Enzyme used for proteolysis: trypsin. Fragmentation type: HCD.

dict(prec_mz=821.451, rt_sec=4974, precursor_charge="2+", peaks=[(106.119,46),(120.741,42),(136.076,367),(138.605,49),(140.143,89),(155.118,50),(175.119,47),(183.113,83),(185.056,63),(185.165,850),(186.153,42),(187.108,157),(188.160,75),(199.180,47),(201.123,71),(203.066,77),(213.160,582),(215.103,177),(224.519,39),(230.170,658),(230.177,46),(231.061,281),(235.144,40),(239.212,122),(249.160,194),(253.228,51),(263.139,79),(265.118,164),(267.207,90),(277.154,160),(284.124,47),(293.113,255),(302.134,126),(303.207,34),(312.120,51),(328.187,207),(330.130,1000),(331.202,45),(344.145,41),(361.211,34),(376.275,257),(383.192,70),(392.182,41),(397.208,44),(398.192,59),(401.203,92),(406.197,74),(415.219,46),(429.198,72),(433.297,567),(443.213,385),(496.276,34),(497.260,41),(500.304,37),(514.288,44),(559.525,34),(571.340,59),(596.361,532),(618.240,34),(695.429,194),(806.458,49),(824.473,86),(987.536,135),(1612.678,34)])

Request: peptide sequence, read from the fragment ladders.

The neutral mass of the precursor (m/z 821.451, 2+) is 1640.887 Da.

With water plus a proton (19.018) as the starting point, the y ladder from the C-terminus reads:
y1 376.275: +357.257 = K(+229.16)
y2 433.297: +57.022 = G
y3 596.361: +163.064 = Y
y4 695.429: +99.068 = V
y5 824.473: +129.044 = E
y6 987.536: +163.063 = Y
From the final y ion to the full peptide (MH+): 654.36 = an open gap

b series from the N-terminal end, starting value H+ (1.007):
b2 213.160: +212.153 = maybe L/I + V; order not shown
b3 328.187: +115.027 = D
b4 443.213: +115.026 = D

Across the two ladders, b 443.213 to the complement of y 987.536: 212.15 = maybe L/I + V; order not shown

Sequence with mass gaps: <gap 212.153>DD<gap 212.15>YEVYGK(+229.16).

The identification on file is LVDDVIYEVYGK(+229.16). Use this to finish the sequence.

LV weighs 212.152, for the gap of 212.153.
VI weighs 212.152, for the gap of 212.15.
Its calculated mass is 1640.886 Da, and the precursor gives 1640.887.

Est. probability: 0.99
Matched peaks:
- int(VDD), 330.130
- a2, 185.165
- whole tag, 230.170
- b2, 213.160
- y2, 433.297
- y3, 596.361
- b4, 443.213
- imm. Y, 136.076
- int(DD), 231.061
- y1, 376.275
- int(YE), 293.113
- b3, 328.187
- y4, 695.429
- int(IY-CO), 249.160
- int(VD), 215.103
- int(YE-CO), 265.118
- int(IY), 277.154
- int(VD-CO), 187.108
- y6, 987.536
- y5, 824.473
- int(VY), 263.139
- int(DD-CO), 203.066
- int(IYE), 406.197
- int(VDDV), 429.198
- y5-H2O, 806.458
- a4, 415.219
- int(YEV), 392.182
- int(VY-CO), 235.144